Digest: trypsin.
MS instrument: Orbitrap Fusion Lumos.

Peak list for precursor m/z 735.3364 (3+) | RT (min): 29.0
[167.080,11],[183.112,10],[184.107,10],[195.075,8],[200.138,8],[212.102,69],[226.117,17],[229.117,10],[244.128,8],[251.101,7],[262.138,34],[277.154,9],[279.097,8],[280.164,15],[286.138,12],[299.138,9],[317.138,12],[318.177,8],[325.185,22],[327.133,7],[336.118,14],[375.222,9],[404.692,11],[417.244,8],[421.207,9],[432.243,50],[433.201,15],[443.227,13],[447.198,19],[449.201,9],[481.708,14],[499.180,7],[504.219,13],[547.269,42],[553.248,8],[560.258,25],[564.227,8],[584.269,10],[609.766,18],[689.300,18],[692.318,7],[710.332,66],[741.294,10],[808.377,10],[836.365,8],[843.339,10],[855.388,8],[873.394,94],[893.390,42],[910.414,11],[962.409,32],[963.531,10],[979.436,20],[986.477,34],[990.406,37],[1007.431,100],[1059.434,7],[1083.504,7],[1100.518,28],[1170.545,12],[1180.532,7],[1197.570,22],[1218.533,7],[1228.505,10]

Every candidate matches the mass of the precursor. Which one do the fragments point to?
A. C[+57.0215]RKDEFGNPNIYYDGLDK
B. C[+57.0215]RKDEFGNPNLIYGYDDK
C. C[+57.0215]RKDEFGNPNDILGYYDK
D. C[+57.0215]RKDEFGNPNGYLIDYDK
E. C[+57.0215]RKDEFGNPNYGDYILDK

Option A. Compare the matched b and y ions: 19 for A, 15 for B, 14 for C, 14 for D and 15 for E.

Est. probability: 99%
Matched peaks: {"int NP-CO": 184.11, "int NP": 212.10, "int LD": 229.12, "y2-H2O": 244.13, "int YD-CO": 251.10, "y2": 262.14, "int IY": 277.15, "int YD": 279.10, "int DGL": 286.14, "int YY-CO": 299.14, "b2": 317.14, "int PNI": 325.19, "int YY": 327.13, "int YDG": 336.12, "y3": 375.22, "y4": 432.24, "b7++": 447.20, "int YDGL": 449.20, "int YYDG": 499.18, "b8++": 504.22, "y5": 547.27, "b4": 560.26, "b10++": 609.77, "b5": 689.30, "y6-H2O": 692.32, "y6": 710.33, "a6": 808.38, "b6": 836.37, "y7-H2O": 855.39, "y7": 873.39, "b7": 893.39, "a8": 979.44, "y8": 986.48, "b8-NH3": 990.41, "b8": 1007.43, "y9": 1100.52, "y10": 1197.57, "b10": 1218.53}